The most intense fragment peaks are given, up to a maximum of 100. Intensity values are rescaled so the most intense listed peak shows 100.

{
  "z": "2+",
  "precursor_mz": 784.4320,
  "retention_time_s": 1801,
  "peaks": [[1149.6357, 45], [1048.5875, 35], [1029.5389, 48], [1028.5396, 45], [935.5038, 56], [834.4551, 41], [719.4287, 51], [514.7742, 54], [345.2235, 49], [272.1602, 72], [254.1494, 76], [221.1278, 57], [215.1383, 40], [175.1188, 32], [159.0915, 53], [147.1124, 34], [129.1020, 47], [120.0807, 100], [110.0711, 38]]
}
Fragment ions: 120.0807 = Imm-F | 129.1020 = y1-H2O | 147.1124 = y1 | 215.1383 = int LT | 254.1494 = b3-H2O | 272.1602 = b3 | 719.4287 = y7 | 834.4551 = y8 | 935.5038 = y9 | 1048.5875 = y10 | 1149.6357 = y11
Best match: GLTFTLTDGTTVTIK
Reliability: very strong
Other candidates: nothing close
PTMs: none; Chemical formula: C70H118N16O24; Theoretical neutral mass: 1566.8505 Da; Share of listed intensity explained: 61%; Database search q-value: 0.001

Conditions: Metaproteomic analysis of biological traces recovered from historical garments to identify proteins from humans, microbes and other organisms. Thirteen textile samples were analysed. The sample: material: biological traces on historical clothing; extract: SDS-PAGE single band, trypsin digest. Cleavage enzyme: trypsin. The data come from Orbitrap Astral.